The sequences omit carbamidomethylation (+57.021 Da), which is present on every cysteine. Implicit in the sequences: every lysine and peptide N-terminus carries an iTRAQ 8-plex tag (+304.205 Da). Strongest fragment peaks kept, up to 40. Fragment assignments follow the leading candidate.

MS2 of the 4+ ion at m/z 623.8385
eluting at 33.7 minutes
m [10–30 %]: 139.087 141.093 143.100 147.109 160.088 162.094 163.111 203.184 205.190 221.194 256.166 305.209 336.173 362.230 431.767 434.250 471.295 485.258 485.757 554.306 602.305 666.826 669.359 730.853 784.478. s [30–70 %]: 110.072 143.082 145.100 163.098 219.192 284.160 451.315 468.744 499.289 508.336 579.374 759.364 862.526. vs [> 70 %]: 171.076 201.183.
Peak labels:
  451.315 y1
  508.336 y2
  579.374 y3
  862.526 y6
  431.767 y6^2+
  362.230 b1
  499.289 b2
  669.359 b4
  468.744 b7^2+
  602.305 b10^2+
  666.826 b11^2+
  730.853 b12^2+
  759.364 b13^2+
  471.295 a2
  143.082 internal P[Oxidation]G-28
  171.076 internal P[Oxidation]G
  284.160 internal GLP[Oxidation]
  110.072 H immonium
  305.209 whole tag
Putative peptide: GHP[Oxidation]GPP[Oxidation]GPP[Oxidation]GEQGLP[Oxidation]GLAGK (medium)

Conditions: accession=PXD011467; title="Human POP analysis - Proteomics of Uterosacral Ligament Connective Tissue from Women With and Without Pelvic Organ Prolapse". Organism: Homo sapiens. Sample details: material: uterosacral ligament connective tissue. Peptides were generated by digestion with trypsin. Spectra were acquired on Q Exactive.